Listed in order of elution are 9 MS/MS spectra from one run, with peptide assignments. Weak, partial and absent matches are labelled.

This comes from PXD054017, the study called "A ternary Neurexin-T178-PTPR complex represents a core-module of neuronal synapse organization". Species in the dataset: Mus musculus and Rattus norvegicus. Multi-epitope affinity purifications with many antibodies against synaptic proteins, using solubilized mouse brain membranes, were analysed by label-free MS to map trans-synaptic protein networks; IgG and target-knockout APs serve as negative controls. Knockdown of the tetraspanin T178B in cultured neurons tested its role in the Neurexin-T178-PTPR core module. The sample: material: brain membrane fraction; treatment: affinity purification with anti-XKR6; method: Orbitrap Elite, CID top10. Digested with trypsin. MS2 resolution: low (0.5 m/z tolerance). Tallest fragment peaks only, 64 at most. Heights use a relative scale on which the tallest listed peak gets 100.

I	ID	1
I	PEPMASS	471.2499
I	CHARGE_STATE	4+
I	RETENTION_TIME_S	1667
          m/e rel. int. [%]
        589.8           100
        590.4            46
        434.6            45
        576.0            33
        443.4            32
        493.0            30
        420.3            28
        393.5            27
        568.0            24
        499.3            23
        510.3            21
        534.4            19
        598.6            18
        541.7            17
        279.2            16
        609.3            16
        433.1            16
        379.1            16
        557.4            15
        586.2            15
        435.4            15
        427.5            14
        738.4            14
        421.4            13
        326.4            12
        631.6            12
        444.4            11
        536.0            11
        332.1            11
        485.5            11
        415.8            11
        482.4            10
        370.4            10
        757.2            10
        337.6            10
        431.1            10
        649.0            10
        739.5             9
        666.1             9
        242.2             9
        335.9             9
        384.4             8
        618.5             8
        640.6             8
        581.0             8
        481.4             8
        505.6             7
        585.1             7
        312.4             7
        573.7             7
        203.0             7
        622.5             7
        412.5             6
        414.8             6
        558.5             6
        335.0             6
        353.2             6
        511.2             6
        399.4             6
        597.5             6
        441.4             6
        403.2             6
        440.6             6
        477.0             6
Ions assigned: y4 = 420.3 | y5 = 557.4 | y8(2+) = 443.4 | y9(2+) = 493.0 | y10(2+) = 534.4 | y12(2+) = 649.0 | b2 = 242.2 | b3 = 370.4 | b5 = 586.2 | y4-NH3 = 403.2 | b3-NH3 = 353.2 | b4-H2O = 481.4 | b4 or b9(2+) = 499.3 | y14(2+) or y7 = 757.2 | y5 13C = 558.5
Best candidate: KLQESTQT(-h2o)VQSLHGSTR, probability 0.50; alternatively KLQEST(-h2o)QTVQSLHGSTR, probability 0.20; alternatively KLQE(-h2o)STQTVQSLHGSTR, probability 0.10
Too few site-determining ions to place the modification firmly.

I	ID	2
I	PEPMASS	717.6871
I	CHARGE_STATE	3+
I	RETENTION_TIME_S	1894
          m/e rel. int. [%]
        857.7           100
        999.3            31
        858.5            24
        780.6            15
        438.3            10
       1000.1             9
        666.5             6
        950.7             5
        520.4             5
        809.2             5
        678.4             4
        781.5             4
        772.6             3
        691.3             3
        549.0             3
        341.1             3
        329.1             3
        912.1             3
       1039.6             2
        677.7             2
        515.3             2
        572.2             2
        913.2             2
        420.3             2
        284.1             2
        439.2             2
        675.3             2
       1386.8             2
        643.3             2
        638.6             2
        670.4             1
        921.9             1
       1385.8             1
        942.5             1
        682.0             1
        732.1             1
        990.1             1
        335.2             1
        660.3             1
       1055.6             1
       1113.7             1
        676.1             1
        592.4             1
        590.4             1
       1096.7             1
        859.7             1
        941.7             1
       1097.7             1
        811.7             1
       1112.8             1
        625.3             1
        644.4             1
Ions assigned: y3 = 329.1 | y5 = 515.3 | y7 = 772.6 | y10 = 1039.6 | y10(2+) = 520.4 | y11(2+) = 549.0 | y16(2+) = 780.6 | y17(2+) = 809.2 | y18(2+) = 857.7 | y18(3+) = 572.2 | y20(2+) = 950.7 | y21(2+) = 999.3 | b5 = 438.3 | b12 = 1055.6 | b20(2+) = 912.1 | b5-H2O = 420.3 | b5 13C = 439.2
Best candidate: GPPGEPGPP(ox)GPVGPP(ox)GEKGEPGR, probability 0.70

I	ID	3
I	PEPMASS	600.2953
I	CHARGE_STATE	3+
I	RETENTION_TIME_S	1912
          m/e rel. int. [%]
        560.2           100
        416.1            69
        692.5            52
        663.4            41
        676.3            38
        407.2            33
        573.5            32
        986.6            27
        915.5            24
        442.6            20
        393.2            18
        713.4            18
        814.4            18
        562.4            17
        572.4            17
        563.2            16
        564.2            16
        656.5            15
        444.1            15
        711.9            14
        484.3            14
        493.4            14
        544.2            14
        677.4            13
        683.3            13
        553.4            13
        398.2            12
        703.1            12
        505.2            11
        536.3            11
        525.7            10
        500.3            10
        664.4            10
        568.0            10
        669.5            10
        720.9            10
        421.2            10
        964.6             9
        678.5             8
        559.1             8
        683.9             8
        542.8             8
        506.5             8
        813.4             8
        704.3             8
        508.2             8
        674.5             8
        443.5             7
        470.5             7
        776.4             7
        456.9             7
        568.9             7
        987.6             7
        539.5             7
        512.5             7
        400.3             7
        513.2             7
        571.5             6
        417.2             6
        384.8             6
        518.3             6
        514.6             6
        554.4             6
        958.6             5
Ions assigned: y6 = 656.5 | y7 = 713.4 | y8 = 814.4 | y9 = 915.5 | y10 = 986.6 | y11(2+) = 562.4 | y13(2+) = 692.5 | b4 = 416.1 | b6 = 676.3 | b7 = 813.4 | b7(2+) = 407.2 | b8(2+) = 442.6 | b9(2+) = 493.4 | b11(2+) = 572.4 | b14(2+) = 720.9 | b4-H2O = 398.2 | b14-H2O(2+) = 711.9 | b4 13C = 417.2 | y10 13C = 987.6
Best candidate: GRSDPYHATTGPLSPS(fo)K, probability 0.65; alternatively GRSDPYHATTGPLS(fo)PSK, probability 0.20
Too few site-determining ions to place the modification firmly.

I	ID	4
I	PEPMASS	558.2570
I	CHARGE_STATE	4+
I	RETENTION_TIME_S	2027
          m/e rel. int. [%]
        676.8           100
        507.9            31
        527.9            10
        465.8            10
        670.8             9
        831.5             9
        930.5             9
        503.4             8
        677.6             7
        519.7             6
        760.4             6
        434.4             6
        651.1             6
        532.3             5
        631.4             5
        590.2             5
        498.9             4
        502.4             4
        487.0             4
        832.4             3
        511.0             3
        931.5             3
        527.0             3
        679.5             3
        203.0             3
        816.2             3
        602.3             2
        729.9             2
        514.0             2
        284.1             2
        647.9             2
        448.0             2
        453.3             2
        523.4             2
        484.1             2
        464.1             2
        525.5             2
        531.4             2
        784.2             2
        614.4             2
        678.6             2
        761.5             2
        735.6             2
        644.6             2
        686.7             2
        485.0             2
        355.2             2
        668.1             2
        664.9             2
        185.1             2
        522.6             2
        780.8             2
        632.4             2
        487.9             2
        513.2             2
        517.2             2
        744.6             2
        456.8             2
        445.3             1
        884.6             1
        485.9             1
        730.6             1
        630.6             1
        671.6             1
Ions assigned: y11(2+) = 602.3 | y12(2+) = 651.1 | y13(2+) = 679.5 | y14(2+) = 729.9 | y19(3+) = 676.8 | b2 = 203.0 | b9 = 930.5 | b9(2+) = 465.8 | b12(2+) = 614.4 | b9 13C = 931.5
Best candidate: SDPYHATTGPLSPS(fo)KDC(cam)GSPK, probability 0.50; alternatively SDPYHATTGPLSPSKDC(cam)GS(fo)PK, probability 0.15; alternatively SDPYHATTGPLSPSK(fo)DC(cam)GSPK, probability 0.15; alternatively SDPYHATTGPLS(fo)PSKDC(cam)GSPK, probability 0.05
Too few site-determining ions to place the modification firmly.

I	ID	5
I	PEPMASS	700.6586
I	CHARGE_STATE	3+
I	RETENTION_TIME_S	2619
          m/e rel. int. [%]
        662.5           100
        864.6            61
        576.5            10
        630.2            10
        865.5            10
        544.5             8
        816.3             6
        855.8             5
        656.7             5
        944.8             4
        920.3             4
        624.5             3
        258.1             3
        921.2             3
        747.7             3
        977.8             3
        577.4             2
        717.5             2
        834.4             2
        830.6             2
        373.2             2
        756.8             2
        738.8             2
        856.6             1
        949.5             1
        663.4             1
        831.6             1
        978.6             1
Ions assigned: y6 = 717.5 | y7 = 830.6 | y9(2+) = 576.5 | y12(2+) = 747.7 | y13(2+) = 816.3 | y13(3+) = 544.5 | y14(2+) = 864.6 | y15(2+) = 944.8 | y15(3+) = 630.2 | y16(3+) = 662.5 | b3 = 373.2 | b7 = 834.4 | b8 = 949.5 | y7 13C = 831.6
Best candidate: DPC(cam)PHQVDC(pam)FLSRPTEK, probability 0.75

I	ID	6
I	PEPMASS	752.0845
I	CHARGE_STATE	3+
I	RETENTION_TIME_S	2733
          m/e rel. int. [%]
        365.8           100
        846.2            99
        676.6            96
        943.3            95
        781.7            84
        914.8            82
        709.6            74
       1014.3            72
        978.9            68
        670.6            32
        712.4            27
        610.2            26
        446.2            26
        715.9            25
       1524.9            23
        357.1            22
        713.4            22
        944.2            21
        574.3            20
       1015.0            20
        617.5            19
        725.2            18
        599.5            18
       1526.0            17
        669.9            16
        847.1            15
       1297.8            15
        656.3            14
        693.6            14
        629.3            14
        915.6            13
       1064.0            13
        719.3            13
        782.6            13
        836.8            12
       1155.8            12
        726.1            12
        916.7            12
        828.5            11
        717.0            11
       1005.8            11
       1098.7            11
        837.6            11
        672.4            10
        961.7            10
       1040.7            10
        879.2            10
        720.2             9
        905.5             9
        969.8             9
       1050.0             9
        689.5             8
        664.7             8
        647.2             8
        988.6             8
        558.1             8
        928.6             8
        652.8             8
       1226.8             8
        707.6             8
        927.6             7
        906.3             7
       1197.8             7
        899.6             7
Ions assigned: y4 = 446.2 | y6(2+) = 365.8 | y12(2+) = 669.9 | y15(2+) = 846.2 | y16(2+) = 914.8 | y16(3+) = 610.2 | y17(2+) = 943.3 | y17(3+) = 629.3 | y18(2+) = 978.9 | y18(3+) = 652.8 | y19(2+) = 1014.3 | y19(3+) = 676.6 | y20(2+) = 1064.0 | y20(3+) = 709.6 | b12 = 1197.8 | b12(2+) = 599.5 | b13(2+) = 656.3 | b15 = 1524.9 | b20(2+) = 1040.7 | y6-H2O = 712.4 | y8-NH3 = 927.6 | b9-NH3 = 899.6 | b17(2+) or y16-H2O(2+) = 905.5 | b15 13C = 1526.0
Best candidate: KVAAGHE(-h2o)LQPLAIVDQRPSSR, probability 0.25

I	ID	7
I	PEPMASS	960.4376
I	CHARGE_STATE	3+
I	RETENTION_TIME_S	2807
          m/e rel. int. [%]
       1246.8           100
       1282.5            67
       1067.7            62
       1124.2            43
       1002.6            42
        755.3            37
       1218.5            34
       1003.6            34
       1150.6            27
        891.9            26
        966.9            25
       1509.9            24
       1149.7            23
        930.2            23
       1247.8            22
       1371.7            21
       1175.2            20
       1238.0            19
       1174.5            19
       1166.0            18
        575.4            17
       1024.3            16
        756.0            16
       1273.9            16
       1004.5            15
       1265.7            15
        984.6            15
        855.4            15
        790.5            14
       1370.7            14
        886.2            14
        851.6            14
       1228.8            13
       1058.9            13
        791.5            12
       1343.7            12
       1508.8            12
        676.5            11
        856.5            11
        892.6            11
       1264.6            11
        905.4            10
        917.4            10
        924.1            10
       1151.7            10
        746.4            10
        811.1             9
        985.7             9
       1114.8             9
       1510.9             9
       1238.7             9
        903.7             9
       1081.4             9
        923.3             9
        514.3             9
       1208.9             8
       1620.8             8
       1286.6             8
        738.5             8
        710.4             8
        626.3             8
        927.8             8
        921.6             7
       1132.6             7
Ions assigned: y6 = 676.5 | y10 = 1150.6 | y11 = 1265.7 | y13 = 1509.9 | y13(2+) = 755.3 | y17(2+) = 966.9 | y18(2+) = 1024.3 | y19(2+) = 1067.7 | y20(2+) = 1124.2 | y22(2+) = 1218.5 | y23(2+) = 1246.8 | y24(2+) = 1282.5 | b8 = 746.4 | b14 = 1370.7 | y10-H2O = 1132.6 | b6-H2O = 514.3 | b18-H2O(2+) = 930.2 | y10 13C = 1151.7 | y13 13C = 1510.9
Best candidate: MGQAGSTISNSHAQPFDFPDDSQN(deam)AKK, probability 0.30; alternatively MGQAGSTISNSHAQ(deam)PFDFPDDSQNAKK, probability 0.30; alternatively MGQAGSTISNSHAQPFDFPDDSQ(deam)NAKK, probability 0.15; alternatively MGQAGSTISN(deam)SHAQPFDFPDDSQNAKK, probability 0.05
Too few site-determining ions to place the modification firmly.

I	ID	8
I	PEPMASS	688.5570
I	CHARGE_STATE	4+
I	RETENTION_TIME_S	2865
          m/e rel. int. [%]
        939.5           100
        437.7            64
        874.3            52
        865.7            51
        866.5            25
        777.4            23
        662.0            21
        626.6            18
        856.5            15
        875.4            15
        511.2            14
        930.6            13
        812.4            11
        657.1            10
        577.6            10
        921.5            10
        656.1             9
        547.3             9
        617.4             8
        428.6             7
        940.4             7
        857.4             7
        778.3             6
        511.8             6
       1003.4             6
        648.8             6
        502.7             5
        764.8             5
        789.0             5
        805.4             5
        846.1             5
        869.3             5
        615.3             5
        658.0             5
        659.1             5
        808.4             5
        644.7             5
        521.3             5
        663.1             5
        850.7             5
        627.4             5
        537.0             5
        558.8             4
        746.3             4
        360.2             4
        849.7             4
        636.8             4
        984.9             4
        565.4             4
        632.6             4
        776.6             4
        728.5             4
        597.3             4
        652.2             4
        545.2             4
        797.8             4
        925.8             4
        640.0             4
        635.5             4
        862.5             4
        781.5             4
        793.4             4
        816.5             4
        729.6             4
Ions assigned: y5 = 547.3 | y7 = 777.4 | y8 = 874.3 | y8(2+) = 437.7 | y9(2+) = 511.2 | y23(3+) = 812.4 | b8 = 746.3 | b17(2+) = 865.7 | b18(2+) = 939.5 | y7 13C = 778.3 | y8 13C = 875.4
Best candidate: MGQAGSTISN(deam)SHAQPFDFPDDSQNAK, probability 0.50; alternatively MGQAGSTISNSHAQ(deam)PFDFPDDSQNAK, probability 0.30
Too few site-determining ions to place the modification firmly.

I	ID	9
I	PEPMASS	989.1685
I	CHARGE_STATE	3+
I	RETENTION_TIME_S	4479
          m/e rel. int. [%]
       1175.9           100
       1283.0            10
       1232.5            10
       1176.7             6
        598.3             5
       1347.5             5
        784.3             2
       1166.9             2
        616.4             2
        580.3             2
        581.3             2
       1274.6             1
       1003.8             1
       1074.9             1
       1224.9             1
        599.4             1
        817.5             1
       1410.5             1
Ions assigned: y21(2+) = 1175.9 | y21(3+) = 784.3 | y22(2+) = 1232.5 | y23(2+) = 1283.0 | y24(2+) = 1347.5 | b6 = 616.4 | b6-H2O = 598.3 | b6-H2O 13C = 599.4
Best candidate: NSAETLPC(pam)VSSVTSLMSLAWVLASYHK, probability 0.30